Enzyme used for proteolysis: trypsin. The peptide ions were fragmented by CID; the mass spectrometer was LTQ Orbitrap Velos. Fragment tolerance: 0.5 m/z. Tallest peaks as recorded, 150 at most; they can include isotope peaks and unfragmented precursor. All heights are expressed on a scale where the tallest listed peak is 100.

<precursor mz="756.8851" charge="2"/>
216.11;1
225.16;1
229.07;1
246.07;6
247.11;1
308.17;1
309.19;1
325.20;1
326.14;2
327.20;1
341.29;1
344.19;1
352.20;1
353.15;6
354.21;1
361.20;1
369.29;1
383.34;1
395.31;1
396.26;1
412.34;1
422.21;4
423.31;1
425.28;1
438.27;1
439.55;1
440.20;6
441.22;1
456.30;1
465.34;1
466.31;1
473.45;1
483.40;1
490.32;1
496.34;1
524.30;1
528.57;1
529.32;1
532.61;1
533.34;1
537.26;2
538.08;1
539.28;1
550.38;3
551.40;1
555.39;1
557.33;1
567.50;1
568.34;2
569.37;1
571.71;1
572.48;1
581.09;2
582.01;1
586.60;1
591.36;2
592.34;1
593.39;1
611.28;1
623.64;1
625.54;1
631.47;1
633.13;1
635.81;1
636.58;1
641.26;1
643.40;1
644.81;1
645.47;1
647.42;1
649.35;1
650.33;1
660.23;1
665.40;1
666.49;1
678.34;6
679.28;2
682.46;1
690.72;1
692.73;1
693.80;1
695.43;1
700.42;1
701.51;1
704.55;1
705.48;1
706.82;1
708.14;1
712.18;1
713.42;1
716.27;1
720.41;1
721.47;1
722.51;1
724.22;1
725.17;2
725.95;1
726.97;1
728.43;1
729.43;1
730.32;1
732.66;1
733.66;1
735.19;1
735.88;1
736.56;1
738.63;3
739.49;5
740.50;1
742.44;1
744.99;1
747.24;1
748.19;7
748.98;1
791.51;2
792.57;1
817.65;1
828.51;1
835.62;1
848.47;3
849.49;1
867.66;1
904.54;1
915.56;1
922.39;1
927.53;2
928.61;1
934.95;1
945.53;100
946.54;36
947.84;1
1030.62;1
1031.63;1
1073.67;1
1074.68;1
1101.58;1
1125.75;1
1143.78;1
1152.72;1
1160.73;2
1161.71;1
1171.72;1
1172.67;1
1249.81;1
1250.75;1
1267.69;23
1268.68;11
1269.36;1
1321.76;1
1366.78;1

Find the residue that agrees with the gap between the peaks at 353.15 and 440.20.
Gap 87.05: serine (S), residue mass 87.03.

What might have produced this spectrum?
  [Gln->pyro-Glu]-QIQSKPGLSTEDAR - secure

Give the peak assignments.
{"246.07": "y2", "353.15": "b3", "354.21": "b3 13C", "422.21": "b4-H2O", "423.31": "b4-H2O 13C", "440.20": "b4", "441.22": "b4 13C", "550.38": "b5-H2O", "551.40": "b5-H2O 13C", "581.09": "y11²⁺", "678.34": "y6", "679.28": "y6 13C", "848.47": "y8", "849.49": "y8 13C", "927.53": "y9-H2O", "928.61": "y9-H2O 13C", "945.53": "y9", "946.54": "y9 13C", "1160.73": "y11", "1161.71": "y11 13C", "1267.69": "b12", "1268.68": "b12 13C"}

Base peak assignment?
At m/z 945.53 the ion is y9, which denotes the last 9 residues (PGLSTEDAR), charge 1+.

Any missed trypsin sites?
Missed sites: 0.

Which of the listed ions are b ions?
b3, b4 and b12.

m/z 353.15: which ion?
At m/z 353.15 the ion is b3, which denotes the first 3 residues (QIQ), charge 1+.